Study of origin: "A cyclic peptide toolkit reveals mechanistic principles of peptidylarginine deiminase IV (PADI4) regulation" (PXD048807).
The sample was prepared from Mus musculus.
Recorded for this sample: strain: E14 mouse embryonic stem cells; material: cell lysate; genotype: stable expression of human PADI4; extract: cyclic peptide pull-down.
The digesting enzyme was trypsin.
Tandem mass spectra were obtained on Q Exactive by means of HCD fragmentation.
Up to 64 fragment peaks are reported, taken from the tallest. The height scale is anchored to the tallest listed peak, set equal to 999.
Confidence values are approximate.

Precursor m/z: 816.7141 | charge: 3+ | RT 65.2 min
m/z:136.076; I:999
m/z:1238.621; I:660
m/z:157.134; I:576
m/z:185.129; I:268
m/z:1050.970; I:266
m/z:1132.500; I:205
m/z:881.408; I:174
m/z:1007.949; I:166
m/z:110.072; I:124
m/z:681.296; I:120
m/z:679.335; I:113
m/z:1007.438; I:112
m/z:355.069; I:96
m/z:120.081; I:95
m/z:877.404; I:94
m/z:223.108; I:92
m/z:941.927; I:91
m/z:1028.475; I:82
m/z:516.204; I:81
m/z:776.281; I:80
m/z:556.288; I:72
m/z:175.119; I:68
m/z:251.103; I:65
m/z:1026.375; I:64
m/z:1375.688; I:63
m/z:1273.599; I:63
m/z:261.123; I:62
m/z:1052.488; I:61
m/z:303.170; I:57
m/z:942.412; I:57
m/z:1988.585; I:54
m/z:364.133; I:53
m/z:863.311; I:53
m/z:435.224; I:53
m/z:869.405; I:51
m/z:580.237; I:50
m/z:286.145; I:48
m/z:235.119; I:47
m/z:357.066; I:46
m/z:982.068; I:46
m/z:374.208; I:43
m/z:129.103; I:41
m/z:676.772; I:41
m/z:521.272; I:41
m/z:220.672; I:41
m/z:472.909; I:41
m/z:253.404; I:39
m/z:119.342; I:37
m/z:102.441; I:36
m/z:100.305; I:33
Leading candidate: ALYSMEC(cam)AFHPLFSLTSGTC(cam)R
Confidence in the match: very likely
Runners-up: none found
Calculated mass: 2447.1072 Da | Precursor error: +5.4 ppm | Bond coverage: 11 of 20 | Protein: Ribosome quality control complex subunit TCF25 (Tcf25, Q8R3L2) | Residues: 312-332 | Species: Mus musculus | Observed mass: 2447.120 Da
Explained peaks: 110.07: immonium H; 120.08: immonium F; 136.08: immonium Y; 157.13: a2; 175.12: y1; 185.13: b2; 223.11: int(YS-CO); 235.12: int(HP); 251.10: int(YS); 435.22: b4; 516.20: int(C(cam)AFH); 679.34: y12-H2O++; 681.30: y6; 877.40: y15++; 881.41: y8; 941.93: y16++; 1007.44: y17++; 1028.48: y9; 1050.97: y18++; 1132.50: y19++; 1238.62: y11; 1375.69: y12